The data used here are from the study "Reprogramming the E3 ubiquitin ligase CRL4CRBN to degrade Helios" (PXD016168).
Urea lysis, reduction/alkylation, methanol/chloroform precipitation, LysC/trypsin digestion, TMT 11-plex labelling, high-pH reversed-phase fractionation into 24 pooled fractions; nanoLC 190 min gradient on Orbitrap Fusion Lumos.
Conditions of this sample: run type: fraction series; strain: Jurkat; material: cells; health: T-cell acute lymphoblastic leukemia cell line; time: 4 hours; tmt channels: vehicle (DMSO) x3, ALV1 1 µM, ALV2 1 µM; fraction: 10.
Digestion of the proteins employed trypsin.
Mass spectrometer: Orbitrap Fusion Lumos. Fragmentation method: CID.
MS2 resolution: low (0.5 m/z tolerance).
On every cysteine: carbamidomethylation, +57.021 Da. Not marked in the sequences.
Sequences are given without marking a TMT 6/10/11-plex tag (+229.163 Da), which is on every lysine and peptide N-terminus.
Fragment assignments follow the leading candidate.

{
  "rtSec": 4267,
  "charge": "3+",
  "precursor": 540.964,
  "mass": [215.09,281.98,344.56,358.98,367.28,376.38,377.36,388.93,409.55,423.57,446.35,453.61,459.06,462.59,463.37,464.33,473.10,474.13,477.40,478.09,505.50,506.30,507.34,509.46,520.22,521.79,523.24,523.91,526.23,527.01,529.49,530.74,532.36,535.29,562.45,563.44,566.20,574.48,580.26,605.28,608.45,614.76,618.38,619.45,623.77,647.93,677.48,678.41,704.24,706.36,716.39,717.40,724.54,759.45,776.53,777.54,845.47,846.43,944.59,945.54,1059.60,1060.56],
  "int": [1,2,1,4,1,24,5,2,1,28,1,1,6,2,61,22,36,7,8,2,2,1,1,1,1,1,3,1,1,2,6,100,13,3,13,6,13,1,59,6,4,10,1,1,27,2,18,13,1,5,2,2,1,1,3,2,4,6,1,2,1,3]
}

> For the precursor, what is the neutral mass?
1619.870 Da, obtained as 3 × (m/z − 1.00728).

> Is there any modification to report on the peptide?
No modifications to list.

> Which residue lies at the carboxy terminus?
K = lysine.

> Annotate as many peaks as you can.
ion	m/z
y1	376.38
y2	463.37
y3	562.45
y4	677.48
y5	776.53
y5^2	388.93
b3^2	358.98
b4	845.47
b4^2	423.57
b5	944.59
b5^2	473.10
b6	1059.60
b6^2	530.74
b7^2	580.26
b8^2	623.77
b8-H2O^2 or b8-NH3^2	614.76
y1 M+1	377.36
y2 M+1	464.33
y3 M+1	563.44

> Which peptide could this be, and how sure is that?
HYWEVDVSK (secure)

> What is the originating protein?
E3 ubiquitin-protein ligase TRIM34 (TRIM34, Q9BYJ4), residues 349 to 357 (not unique: other genes encoding it, 1).

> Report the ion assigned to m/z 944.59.
Peak m/z 944.59 -> b5: the first 5 residues (HYWEV), charge 1+.

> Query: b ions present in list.
b3, b4, b5, b6, b7 and b8.